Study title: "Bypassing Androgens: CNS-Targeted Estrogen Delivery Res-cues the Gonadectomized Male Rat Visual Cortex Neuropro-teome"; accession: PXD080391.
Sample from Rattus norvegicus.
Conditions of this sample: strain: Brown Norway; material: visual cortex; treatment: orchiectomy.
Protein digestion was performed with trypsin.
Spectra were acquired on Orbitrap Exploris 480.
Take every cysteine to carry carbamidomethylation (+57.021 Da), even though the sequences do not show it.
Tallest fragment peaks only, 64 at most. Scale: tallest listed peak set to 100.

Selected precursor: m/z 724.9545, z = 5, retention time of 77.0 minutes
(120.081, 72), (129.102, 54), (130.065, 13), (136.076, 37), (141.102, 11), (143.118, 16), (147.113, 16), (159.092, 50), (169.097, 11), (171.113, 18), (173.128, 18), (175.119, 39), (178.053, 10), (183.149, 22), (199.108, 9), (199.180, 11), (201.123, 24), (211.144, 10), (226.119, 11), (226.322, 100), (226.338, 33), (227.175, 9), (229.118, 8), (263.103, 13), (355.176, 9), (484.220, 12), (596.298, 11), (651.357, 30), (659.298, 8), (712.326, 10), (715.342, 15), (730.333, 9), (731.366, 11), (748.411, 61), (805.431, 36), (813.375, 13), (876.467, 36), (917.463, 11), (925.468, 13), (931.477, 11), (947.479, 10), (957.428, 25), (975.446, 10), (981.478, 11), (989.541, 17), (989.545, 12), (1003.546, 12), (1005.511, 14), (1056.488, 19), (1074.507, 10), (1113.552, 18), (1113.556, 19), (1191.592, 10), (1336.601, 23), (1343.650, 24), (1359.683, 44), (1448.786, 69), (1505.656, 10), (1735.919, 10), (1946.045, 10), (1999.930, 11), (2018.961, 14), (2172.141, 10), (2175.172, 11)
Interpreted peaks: y1 at 175.119; y5 at 651.357; y6 at 748.411; y7 at 805.431; y8 at 876.467; y9 at 1005.511; y10 at 1191.592; y10(2+) at 596.298; y12 at 1359.683; b2 at 201.123; b6 at 715.342; b13 at 1505.656; b18-H2O at 1999.930; a2 at 173.128; internal-AGP at 226.119; internal-PAW at 355.176; internal-PAWE at 484.220; immonium F at 120.081; immonium W at 159.092
Proposed peptide: LSEFHTPEDSQSFKPLSSPFPAWEAGPPELHR
P(correct): 90%
Other candidates: none
Monoisotopic mass: 3619.7372 Da
Precursor mass error: -0.3 ppm
Matched intensity: 39%
Bond coverage: 11 of 31
Source protein: Sorbin and SH3 domain containing 1 (Sorbs1, A0ABK0LDC1)
Location: 1478-1509
Organism: Rattus norvegicus
Neutral mass: 3619.736 Da
Order taken from the database: L1-S2, E3-T6, P7-F13, K14-F20, P21-A22, P28-H31